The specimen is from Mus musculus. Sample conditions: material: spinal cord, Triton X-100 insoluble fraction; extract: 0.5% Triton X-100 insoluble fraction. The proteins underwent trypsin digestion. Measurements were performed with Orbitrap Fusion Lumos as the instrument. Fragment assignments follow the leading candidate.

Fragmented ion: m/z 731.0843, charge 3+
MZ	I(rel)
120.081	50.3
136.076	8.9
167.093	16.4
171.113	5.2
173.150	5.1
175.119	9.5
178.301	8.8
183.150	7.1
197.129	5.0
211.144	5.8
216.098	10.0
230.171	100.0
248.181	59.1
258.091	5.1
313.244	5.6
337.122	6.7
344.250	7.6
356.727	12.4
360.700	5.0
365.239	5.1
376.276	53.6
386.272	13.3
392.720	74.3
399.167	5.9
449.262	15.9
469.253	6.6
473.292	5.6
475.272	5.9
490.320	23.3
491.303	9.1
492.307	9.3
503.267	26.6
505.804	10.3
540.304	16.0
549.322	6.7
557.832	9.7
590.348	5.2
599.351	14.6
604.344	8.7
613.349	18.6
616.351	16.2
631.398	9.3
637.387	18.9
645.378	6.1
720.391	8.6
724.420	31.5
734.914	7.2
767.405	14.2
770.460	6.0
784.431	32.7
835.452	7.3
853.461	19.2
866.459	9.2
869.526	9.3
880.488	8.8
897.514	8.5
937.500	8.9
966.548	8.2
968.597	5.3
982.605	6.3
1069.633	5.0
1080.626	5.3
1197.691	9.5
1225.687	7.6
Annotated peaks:
m/z 376.276: y(1)
m/z 490.320: y(2)
m/z 637.387: y(3)
m/z 724.420: y(4)
m/z 853.461: y(5)
m/z 966.548: y(6)
m/z 386.272: b(1)
m/z 784.431: b(4)
m/z 392.720: b(4)(2+)
m/z 897.514: b(5)
m/z 449.262: b(5)(2+)
m/z 505.804: b(6)(2+)
m/z 549.322: b(7)(2+)
m/z 1225.687: b(8)
m/z 613.349: b(8)(2+)
m/z 473.292: y(2)-17
m/z 835.452: y(5)-18
m/z 767.405: b(4)-17
m/z 880.488: b(5)-17
m/z 604.344: b(8)-18(2+)
m/z 869.526: a(5)
m/z 1197.691: a(8)
m/z 216.098: internal SQ
m/z 399.167: internal PWD
m/z 120.081: Imm-F
m/z 230.171: whole tag
Candidates, best first:
#1 [TMT6plex]-RPWDLISQLESFNK[TMT6plex] | 99%
Mods: a TMT 6/10/11-plex tag on the N-terminus and a TMT 6/10/11-plex tag on K14; Error: +4.9 ppm; Bond coverage: 11 of 13; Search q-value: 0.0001; Order taken from the database: P2-D4